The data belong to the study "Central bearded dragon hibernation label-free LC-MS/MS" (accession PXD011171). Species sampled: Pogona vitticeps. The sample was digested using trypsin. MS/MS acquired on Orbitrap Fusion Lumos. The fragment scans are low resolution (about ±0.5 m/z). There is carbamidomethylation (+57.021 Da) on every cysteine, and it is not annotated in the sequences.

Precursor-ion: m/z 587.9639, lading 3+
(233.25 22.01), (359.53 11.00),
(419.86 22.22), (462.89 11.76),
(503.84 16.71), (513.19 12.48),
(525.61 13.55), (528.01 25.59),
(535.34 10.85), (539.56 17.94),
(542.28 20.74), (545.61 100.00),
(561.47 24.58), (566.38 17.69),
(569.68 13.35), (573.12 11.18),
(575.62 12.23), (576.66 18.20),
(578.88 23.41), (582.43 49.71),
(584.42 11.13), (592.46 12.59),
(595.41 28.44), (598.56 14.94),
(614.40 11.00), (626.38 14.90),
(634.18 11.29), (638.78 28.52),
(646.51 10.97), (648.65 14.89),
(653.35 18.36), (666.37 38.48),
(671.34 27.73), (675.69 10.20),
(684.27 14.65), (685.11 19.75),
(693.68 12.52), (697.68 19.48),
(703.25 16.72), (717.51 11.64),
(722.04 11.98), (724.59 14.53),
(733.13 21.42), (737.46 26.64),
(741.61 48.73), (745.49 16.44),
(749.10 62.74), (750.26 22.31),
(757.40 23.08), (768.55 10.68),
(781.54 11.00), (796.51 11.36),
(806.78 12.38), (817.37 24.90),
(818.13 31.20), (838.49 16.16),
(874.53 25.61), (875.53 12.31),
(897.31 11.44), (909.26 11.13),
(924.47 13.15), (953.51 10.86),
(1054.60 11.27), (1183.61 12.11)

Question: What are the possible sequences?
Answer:
1. KHEAIETDTAAYKER - 0.99

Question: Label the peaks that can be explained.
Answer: 595.41 -> y4+; 666.37 -> y5+; 737.46 -> y6+; 838.49 -> y7+; 419.86 -> y7++; 953.51 -> y8+; 1054.60 -> y9+; 528.01 -> y9++; 1183.61 -> y10+; 592.46 -> y10++; 684.27 -> y12++; 749.10 -> y13++; 817.37 -> y14++; 545.61 -> y14+++; 924.47 -> b8+; 462.89 -> b8++; 513.19 -> b9++; 584.42 -> b11++; 582.43 -> precursor-H2O+++

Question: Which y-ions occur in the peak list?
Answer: y4, y5, y6, y7, y8, y9, y10, y12, y13 and y14.

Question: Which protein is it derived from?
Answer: Spectrin beta chain (SPTB, A0ABM5F7S3), residues 463 to 477.

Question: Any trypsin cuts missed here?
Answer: 2, C-terminal to K1 and K13.

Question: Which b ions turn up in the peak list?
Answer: b8, b9 and b11.